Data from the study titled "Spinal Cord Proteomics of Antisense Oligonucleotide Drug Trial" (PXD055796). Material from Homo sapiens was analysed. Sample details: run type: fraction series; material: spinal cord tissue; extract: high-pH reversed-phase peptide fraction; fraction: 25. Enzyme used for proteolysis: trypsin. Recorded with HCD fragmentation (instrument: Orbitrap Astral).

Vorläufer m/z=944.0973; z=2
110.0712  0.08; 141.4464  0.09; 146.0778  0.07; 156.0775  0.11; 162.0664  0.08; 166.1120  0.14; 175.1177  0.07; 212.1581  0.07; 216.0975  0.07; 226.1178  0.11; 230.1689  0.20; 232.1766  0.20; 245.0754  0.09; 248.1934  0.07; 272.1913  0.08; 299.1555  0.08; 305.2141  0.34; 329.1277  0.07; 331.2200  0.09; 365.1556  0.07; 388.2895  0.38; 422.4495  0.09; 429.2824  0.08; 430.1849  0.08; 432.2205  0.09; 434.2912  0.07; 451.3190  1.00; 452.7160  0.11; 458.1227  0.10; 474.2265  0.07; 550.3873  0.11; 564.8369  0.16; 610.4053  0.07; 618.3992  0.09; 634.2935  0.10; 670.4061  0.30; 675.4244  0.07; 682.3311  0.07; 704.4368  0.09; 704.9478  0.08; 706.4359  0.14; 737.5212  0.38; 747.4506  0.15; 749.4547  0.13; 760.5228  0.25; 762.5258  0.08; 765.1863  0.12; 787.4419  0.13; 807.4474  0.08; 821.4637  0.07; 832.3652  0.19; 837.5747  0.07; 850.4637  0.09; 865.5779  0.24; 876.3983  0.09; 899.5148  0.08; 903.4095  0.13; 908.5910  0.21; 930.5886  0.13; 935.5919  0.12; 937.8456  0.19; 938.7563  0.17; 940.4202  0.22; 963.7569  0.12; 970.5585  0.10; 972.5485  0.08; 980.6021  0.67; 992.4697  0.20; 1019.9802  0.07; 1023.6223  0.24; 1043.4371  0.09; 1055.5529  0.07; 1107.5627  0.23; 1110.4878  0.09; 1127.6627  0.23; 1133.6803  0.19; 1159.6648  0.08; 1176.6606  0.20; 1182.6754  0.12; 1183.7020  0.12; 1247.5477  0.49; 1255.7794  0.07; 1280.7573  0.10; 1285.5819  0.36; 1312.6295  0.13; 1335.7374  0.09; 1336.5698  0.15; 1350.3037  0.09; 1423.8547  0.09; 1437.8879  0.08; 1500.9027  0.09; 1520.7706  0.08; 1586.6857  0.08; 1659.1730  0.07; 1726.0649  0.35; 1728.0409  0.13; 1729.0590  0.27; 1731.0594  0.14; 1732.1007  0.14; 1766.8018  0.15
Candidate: [+304.2071]-K[+304.2071]QDFPLVK[+304.2071]
Assignment confidence: 98%
Next best: n/a
Mods: a TMTpro tag on the N-terminus, a TMTpro tag on K1 and a TMTpro tag on K8
Elemental formula: C70[13C]21H150N14[15N]6O21
Theoretical neutral mass: 1886.1811 Da
Intensity explained: 23%
Bond coverage: 6 of 7
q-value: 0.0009
Protein's organism: Homo sapiens
Measured neutral mass: 1886.180 Da
Order taken from the database: P5-L6
Fragment annotation: 305.2141 -> whole tag | 434.2912 -> y(1)-NH3 | 451.3190 -> y(1) | 550.3873 -> y(2) | 737.5212 -> b(1) | 760.5228 -> y(4) | 837.5747 -> a(2) | 865.5779 -> b(2) | 935.5919 -> precursor-NH3 2+ | 980.6021 -> b(3) | 1127.6627 -> b(4)